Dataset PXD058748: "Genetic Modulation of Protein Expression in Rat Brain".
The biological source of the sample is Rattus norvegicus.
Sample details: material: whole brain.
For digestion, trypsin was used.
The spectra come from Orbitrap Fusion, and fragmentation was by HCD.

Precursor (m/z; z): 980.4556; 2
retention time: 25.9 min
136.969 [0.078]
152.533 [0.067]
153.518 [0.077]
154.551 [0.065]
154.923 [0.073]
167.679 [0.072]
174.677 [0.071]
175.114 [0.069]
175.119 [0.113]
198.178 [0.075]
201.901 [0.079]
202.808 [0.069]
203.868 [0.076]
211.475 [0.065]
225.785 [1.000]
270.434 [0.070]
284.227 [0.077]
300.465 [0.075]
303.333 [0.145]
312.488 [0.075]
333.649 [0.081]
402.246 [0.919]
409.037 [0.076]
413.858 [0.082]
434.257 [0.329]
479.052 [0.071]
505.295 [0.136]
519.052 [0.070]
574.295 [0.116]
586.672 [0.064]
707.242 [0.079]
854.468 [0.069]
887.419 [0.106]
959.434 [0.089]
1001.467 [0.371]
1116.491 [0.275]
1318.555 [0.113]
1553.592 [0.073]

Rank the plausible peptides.
(+304.21)-EAHSDDNPSEGDGAVR
Probability correct: 0.99

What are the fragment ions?
175.119: y1 | 402.246: y4 | 434.257: b1 | 505.295: b2 | 574.295: y6 | 887.419: y9 | 959.434: b6 | 1001.467: y10 | 1116.491: y11 | 1318.555: y13